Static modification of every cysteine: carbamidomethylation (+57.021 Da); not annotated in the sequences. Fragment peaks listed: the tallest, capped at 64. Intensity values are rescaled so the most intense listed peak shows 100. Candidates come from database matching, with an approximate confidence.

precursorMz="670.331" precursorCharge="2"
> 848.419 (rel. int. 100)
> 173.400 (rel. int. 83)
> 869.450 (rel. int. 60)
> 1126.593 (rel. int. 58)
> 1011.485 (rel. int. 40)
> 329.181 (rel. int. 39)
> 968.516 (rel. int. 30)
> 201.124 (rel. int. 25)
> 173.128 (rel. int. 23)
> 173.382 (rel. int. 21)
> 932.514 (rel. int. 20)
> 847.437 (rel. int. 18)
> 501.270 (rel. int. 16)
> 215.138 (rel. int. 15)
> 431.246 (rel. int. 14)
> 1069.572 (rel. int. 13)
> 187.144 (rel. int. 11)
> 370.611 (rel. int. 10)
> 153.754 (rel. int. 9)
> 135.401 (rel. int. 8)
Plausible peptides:
#1 TVQYPYSPAN(+0.98)AK, moderate
Precursor neutral mass: 1338.647 Da
Assigned peaks:
y5 501.270
y8 848.419
y9 1011.485
b2 201.124
b3 329.181
a2 173.128

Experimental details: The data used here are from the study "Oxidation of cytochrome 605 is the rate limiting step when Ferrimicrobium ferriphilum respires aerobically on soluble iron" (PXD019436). Source organism: Ferrimicrobium acidiphilum DSM 19497. Recorded for this sample: run type: fraction series; strain: DSM 19497; material: cells; fraction: basic reverse phase fraction 01. Proteins were cut into peptides with trypsin. Measured on Orbitrap Fusion (HCD).